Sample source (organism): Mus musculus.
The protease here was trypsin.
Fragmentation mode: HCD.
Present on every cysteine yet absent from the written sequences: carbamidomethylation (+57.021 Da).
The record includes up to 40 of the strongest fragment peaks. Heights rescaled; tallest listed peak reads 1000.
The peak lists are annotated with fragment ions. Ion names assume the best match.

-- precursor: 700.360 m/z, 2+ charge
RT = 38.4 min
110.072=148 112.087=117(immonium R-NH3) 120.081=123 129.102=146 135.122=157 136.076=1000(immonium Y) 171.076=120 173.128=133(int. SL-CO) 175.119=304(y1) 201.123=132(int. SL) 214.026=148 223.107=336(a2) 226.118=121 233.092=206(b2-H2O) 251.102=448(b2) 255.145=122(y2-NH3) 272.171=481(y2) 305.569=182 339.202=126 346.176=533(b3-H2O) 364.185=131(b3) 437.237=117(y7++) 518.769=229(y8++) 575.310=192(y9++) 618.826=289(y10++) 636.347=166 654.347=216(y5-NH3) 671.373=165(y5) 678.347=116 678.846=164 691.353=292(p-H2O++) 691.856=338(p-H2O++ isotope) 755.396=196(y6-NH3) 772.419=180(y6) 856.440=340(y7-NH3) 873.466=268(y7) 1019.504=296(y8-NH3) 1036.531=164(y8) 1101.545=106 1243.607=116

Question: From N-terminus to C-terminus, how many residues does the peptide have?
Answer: It contains 11 residues.

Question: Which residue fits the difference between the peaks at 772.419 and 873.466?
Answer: The gap equals 101.047 and corresponds to threonine (T), which has a residue mass of 101.048.

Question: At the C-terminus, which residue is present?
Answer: Arginine, R.

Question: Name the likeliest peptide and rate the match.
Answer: YSLYTTGWRPR
ID confidence: near certain, 99%
Runners-up: none found

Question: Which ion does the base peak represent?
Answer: m/z 136.076 = immonium Y; the immonium ion of tyrosine.

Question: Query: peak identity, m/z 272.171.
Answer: m/z 272.171, ion y2, the last 2 residues (PR), charge 1+.

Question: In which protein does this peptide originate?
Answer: EMILIN-3 (Emilin3, P59900), residues 38 to 48.

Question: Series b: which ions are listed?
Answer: b2 and b3.